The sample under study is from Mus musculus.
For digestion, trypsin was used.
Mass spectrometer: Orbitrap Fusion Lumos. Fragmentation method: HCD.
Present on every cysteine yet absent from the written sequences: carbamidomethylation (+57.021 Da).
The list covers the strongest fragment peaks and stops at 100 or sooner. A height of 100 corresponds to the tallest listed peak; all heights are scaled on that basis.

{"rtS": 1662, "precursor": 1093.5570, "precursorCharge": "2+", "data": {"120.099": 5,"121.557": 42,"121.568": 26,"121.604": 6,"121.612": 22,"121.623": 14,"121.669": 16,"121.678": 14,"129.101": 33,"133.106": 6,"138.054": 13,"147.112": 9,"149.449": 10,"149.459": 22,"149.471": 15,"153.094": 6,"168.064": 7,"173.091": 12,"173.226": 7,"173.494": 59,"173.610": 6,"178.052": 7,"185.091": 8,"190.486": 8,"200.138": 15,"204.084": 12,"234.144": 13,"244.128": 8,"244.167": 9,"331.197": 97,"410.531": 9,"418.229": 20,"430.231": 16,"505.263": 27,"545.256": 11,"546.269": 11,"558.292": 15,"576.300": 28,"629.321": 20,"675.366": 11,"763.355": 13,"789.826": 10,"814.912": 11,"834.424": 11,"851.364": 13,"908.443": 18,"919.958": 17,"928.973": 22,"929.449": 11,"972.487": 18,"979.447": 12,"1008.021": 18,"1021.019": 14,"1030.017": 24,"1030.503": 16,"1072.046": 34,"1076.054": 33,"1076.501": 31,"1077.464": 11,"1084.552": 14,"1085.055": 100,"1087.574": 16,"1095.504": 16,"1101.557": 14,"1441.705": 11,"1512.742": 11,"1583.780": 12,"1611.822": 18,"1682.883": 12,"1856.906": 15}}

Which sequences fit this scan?
TAAKGEATAERPGEAAVASSPSK - high, 99%

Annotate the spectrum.
129.101: y1-H2O
147.112: y1
173.091: b2
234.144: y2
244.128: b3
331.197: y3
418.229: y4
505.263: y5
558.292: b6
576.300: y6
629.321: b7
675.366: y7
814.912: y17(2+)
919.958: b20-NH3(2+)
929.449: y10-NH3
1084.552: precursor-H2O(2+)
1085.055: precursor-NH3(2+)

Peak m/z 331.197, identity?
Identity of m/z 331.197: y3 - the last 3 residues (PSK), charge 1+.